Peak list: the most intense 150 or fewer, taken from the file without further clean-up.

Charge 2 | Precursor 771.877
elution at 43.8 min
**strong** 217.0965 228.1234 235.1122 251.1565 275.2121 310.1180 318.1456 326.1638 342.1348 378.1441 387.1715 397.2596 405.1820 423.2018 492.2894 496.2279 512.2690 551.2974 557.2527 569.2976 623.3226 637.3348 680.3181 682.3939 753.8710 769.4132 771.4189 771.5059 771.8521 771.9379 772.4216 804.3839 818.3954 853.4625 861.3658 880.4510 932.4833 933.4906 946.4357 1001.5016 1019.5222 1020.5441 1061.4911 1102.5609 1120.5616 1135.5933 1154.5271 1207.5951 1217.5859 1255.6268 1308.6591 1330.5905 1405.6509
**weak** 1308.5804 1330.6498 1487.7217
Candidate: FSTSTSYSLGDHLK
Assignment confidence: 99%
Modifications: none
Elemental formula: C68H103N17O24
Bonds covered: 9 of 13
Organism: Oncorhynchus mykiss
Residues whose order the peaks leave open: F1-S2, G10-D11, H12-K14
Matched peaks: 217.10 is b2-H2O, 235.11 is b2, 310.12 is internal GDH, 318.15 is b3-H2O, 397.26 is y3, 405.18 is b4-H2O, 423.20 is internal LGDH, 551.30 is y5-H2O, 569.30 is y5, 682.39 is y6, 769.41 is y7, 861.37 is b8, 932.48 is y8, 933.49 is y8 isotope, 1001.50 is y9-H2O, 1019.52 is y9, 1102.56 is y10-H2O, 1120.56 is y10, 1207.60 is y11, 1308.66 is y12

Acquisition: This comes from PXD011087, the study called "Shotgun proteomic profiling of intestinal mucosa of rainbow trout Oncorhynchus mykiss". The sample originates from Oncorhynchus mykiss. Recorded for this sample: material: posterior intestinal mucosa; treatment: Yersinia ruckeri biotype 1 (CSF007-82) bath exposure; time: 3 days post exposure; extract: FASP tryptic digest. The sample was digested using trypsin. The instrument was TripleTOF 5600.